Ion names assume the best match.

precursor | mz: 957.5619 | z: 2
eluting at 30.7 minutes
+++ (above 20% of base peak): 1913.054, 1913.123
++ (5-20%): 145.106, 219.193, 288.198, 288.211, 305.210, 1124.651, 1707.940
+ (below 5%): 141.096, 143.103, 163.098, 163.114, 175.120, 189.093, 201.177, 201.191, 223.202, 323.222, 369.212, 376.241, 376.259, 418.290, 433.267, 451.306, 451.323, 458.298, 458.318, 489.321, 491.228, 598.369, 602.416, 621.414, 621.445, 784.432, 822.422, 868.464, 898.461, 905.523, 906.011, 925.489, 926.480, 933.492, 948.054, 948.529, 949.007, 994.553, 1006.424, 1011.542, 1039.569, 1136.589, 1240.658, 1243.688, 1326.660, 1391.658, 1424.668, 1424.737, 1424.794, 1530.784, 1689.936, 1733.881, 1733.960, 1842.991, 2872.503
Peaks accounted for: [(305.210, "tag ion"), (418.290, "b1"), (451.323, "y1"), (602.416, "b3"), (621.414, "y3"), (994.553, "b6")]
Potential peptides:
- (+304.21)-LLAYNDAIN(+0.98)GLK(+304.21) (0.20)
- (+304.21)-LLAYNDAINGLK(+304.21) at M+1 (0.05)
- something else (0.75)
Neutral mass: 1913.109 Da

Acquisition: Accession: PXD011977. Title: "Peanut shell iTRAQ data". Origin (species): Arachis hypogaea. iTRAQ-labelled peptides pooled, fractionated by high-pH (pH 9.8) reversed-phase HPLC on a Prominence system, fractions analysed on a TripleTOF 5600. Experimental condition: run type: fraction series; material: shell; extract: high-pH reversed-phase peptide fraction; itraq channels: mixed treatment conditions. Enzyme: trypsin. Tandem mass spectra were obtained on TripleTOF 5600.